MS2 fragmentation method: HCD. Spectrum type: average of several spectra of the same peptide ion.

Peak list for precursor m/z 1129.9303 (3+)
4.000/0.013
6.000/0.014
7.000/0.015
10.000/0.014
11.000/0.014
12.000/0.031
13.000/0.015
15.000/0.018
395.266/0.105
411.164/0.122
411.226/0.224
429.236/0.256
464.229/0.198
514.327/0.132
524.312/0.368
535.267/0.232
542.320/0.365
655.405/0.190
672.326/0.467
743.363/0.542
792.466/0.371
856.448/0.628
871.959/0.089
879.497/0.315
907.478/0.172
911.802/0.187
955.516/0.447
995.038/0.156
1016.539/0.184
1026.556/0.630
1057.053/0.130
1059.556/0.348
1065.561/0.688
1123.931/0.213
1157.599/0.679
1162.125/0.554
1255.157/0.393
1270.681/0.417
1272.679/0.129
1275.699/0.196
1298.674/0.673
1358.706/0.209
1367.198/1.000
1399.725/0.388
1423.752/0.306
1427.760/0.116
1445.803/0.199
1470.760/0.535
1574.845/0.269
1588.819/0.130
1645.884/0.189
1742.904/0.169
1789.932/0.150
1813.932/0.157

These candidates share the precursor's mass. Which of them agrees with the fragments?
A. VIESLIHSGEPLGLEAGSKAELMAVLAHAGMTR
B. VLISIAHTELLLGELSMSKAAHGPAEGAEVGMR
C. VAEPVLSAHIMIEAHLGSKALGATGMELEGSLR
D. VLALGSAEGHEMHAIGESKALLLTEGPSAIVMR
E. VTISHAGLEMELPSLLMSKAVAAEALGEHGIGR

VIESLIHSGEPLGLEAGSKAELMAVLAHAGMTR (A). How many b and y ions match? 34 for A, 1 for B, 2 for C, 0 for D and 2 for E.

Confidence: 0.99
What each peak is:
m/z 411.164: internal-HSGE
m/z 411.226: b4-H2O
m/z 429.236: b4
m/z 464.229: y4
m/z 514.327: a5
m/z 524.312: b5-H2O
m/z 535.267: y5
m/z 542.320: b5
m/z 655.405: b6
m/z 672.326: y6
m/z 743.363: y7
m/z 792.466: b7
m/z 856.448: y8
m/z 871.959: y17²⁺
m/z 879.497: b8
m/z 907.478: y18²⁺
m/z 955.516: y9
m/z 995.038: b20²⁺
m/z 1026.556: y10
m/z 1057.053: y21²⁺
m/z 1059.556: b21²⁺
m/z 1065.561: b10
m/z 1123.931: precursor-H2O³⁺
m/z 1157.599: y11
m/z 1162.125: y23²⁺
m/z 1255.157: y25²⁺
m/z 1270.681: y12
m/z 1275.699: b12
m/z 1298.674: y26²⁺
m/z 1367.198: y27²⁺
m/z 1399.725: y13
m/z 1423.752: y28²⁺
m/z 1445.803: b14
m/z 1470.760: y14
m/z 1574.845: b15
m/z 1645.884: b16
m/z 1742.904: y17
m/z 1789.932: b18
m/z 1813.932: y18